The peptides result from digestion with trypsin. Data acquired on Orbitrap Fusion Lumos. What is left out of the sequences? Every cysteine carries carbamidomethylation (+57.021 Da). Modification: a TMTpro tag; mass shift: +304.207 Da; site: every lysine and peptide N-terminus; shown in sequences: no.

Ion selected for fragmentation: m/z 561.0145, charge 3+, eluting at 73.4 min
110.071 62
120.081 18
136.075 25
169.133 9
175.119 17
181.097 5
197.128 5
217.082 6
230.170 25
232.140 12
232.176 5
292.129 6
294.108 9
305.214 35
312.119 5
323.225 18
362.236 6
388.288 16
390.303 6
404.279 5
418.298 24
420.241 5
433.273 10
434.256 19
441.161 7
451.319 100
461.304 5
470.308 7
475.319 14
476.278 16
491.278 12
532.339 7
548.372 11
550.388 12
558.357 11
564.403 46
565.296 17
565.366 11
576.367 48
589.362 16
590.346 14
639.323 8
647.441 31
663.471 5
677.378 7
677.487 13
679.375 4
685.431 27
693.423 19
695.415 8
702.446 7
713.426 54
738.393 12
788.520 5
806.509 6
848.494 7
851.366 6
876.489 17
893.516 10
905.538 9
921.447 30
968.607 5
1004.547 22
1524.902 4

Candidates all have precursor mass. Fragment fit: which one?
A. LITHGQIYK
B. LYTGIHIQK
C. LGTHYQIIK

Selected: C, LGTHYQIIK. The matched b and y ions number 2 for A, 2 for B and 10 for C.

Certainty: 99%
Fragment assignments: 110.07 (H immonium); 136.08 (Y immonium); 292.13 (int. YQ); 305.21 (intact tag); 390.30 (a1); 418.30 (b1); 451.32 (y1); 475.32 (b2); 548.37 (a3); 558.36 (b3-H2O); 564.40 (y2); 576.37 (b3); 677.49 (y3); 685.43 (a4); 695.42 (b4-H2O); 713.43 (b4); 788.52 (y4-NH3); 848.49 (a5); 876.49 (b5); 968.61 (y5); 1004.55 (b6)